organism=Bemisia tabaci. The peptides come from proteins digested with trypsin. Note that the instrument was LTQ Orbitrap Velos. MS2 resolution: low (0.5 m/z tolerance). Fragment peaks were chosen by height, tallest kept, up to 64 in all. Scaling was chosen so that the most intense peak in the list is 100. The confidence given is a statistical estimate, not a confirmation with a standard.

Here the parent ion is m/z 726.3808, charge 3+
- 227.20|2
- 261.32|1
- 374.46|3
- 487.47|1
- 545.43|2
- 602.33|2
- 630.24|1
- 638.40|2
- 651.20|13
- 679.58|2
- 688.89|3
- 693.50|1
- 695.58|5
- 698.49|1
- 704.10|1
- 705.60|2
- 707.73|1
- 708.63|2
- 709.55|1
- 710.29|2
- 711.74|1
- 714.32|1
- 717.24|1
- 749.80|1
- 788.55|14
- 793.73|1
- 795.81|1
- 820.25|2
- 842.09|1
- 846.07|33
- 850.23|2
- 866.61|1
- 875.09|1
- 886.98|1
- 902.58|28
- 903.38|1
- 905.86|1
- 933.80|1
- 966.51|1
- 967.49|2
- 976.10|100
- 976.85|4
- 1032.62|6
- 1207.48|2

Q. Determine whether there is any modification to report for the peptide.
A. The answer is no.

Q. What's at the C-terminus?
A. K, that is, lysine.

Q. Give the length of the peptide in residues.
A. It contains 17 residues.

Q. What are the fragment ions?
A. 374.46 = b3; 638.40 = y10++; 651.20 = y15+++; 679.58 = b11++; 688.89 = y16+++; 695.58 = y11++; 788.55 = b6 or y12++; 846.07 = y13++; 902.58 = b7 or y14++; 976.10 = y15++; 976.85 = y7; 1032.62 = y16++

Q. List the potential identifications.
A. ILFLDWNGELRPEFWNK
Probability: 99%